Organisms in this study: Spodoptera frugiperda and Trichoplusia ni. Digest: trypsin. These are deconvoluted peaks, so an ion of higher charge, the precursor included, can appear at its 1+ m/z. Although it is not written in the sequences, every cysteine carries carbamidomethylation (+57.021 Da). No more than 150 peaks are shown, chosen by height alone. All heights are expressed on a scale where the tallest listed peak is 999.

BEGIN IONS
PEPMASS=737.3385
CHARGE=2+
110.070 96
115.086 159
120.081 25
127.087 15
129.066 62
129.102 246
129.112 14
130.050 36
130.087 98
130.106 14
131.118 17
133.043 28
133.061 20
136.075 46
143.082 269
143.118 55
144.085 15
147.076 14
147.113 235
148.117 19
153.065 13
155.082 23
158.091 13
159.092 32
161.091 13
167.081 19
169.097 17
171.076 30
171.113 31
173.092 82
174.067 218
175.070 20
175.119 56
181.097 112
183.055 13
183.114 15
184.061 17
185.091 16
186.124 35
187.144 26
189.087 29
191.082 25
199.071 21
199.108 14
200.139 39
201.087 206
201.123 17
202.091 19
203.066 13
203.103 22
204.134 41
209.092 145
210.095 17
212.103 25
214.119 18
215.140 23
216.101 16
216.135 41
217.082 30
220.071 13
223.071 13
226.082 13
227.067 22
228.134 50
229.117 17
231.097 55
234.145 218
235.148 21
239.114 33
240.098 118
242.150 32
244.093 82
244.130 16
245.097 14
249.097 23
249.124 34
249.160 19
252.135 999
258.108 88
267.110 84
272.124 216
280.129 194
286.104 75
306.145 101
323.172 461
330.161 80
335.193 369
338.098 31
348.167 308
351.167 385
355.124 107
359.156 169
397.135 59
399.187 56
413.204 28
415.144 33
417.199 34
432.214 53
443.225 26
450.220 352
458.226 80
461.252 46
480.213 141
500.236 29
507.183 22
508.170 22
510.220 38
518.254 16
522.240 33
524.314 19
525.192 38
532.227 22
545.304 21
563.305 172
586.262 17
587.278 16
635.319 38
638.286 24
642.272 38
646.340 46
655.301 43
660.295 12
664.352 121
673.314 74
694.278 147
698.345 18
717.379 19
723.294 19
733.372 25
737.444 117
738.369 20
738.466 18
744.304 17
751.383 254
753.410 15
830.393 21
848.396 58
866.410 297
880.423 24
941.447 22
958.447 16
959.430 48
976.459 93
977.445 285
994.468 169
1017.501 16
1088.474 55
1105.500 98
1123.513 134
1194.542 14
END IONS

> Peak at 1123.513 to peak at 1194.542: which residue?
Delta = 71.029; match: alanine (A) (residue mass 71.037).

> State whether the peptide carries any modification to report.
Yes: cyclisation to pyroglutamate on the N-terminus.

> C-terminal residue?
K = lysine.

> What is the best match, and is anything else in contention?
[Gln->pyro-Glu]-QPAAEQDSTLDTSK
P(correct): 0.99

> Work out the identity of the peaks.
115.086: int AA-CO
129.102: y1-H2O
130.087: y1-NH3
143.082: int AA
144.085: int AA isotope
147.113: y1
148.117: y1 isotope
161.091: int ST-CO
169.097: int PA
171.076: int ST-H2O
173.092: int AE-CO
175.070: int DS-CO
181.097: a2
187.144: int TL-CO
189.087: int ST
191.082: b2-H2O
199.071: int DT-H2O
201.087: int AE
201.123: int LD-CO
202.091: int AE isotope
203.066: int DS
209.092: b2
210.095: b2 isotope
215.140: int TL
216.135: y2-H2O
217.082: int DT
229.117: int LD
234.145: y2
235.148: y2 isotope
240.098: int EQ-H2O
244.093: int QD
245.097: int QD isotope
252.135: a3
258.108: int EQ
272.124: int AAE
280.129: b3
323.172: a4
335.193: y3
351.167: b4
417.199: int DSTL
432.214: y4-H2O
450.220: y4
480.213: b5
563.305: y5
646.340: y6-H2O
664.352: y6
673.314: y13-NH3++
723.294: b7
733.372: y7-H2O
751.383: y7
848.396: y8-H2O
866.410: y8
976.459: y9-H2O
977.445: y9-NH3
994.468: y9
1105.500: y10-H2O
1123.513: y10
1194.542: y11

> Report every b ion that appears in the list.
b2, b3, b4, b5 and b7.